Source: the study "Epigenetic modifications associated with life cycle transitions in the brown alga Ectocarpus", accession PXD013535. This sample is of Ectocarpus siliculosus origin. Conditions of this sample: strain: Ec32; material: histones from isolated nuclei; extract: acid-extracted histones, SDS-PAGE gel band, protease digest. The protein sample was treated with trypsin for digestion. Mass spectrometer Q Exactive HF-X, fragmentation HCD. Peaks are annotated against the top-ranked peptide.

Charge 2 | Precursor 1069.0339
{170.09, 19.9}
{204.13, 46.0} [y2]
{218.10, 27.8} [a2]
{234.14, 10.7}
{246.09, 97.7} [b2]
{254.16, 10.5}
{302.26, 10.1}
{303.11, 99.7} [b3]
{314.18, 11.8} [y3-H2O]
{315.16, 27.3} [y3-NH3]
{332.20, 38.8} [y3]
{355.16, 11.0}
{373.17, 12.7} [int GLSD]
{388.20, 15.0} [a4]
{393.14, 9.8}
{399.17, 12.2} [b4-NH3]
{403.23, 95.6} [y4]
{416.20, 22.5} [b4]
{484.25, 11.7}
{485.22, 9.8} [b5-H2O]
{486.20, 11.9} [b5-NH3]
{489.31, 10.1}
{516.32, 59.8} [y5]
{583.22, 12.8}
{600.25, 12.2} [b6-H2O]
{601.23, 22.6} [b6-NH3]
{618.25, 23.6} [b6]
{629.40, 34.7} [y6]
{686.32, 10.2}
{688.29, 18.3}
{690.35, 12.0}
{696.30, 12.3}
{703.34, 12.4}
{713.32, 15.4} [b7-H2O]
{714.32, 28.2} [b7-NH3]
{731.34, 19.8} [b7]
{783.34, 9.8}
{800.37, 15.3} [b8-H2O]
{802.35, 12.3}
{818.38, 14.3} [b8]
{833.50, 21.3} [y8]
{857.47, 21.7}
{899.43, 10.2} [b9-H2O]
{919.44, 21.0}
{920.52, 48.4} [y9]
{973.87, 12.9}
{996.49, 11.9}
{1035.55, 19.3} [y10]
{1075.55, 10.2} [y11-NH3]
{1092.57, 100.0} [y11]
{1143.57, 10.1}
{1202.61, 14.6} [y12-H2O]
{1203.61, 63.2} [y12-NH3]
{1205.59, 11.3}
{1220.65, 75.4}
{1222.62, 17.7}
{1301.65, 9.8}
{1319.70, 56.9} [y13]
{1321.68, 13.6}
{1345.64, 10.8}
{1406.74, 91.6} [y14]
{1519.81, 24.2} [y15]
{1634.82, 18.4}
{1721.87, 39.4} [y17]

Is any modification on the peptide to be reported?
None.

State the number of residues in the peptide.
Residue count: 21.

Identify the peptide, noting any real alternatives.
NMGLSDLSVQGDSGFLLAQGK (prob. 99%)

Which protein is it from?
Uncharacterized protein (Esi_0023_0085, D8LIW8), residues 29 to 49.

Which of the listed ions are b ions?
b2, b3, b4, b6, b7 and b8.

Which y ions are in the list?
y2, y3, y4, y5, y6, y8, y9, y10, y11, y13, y14, y15 and y17.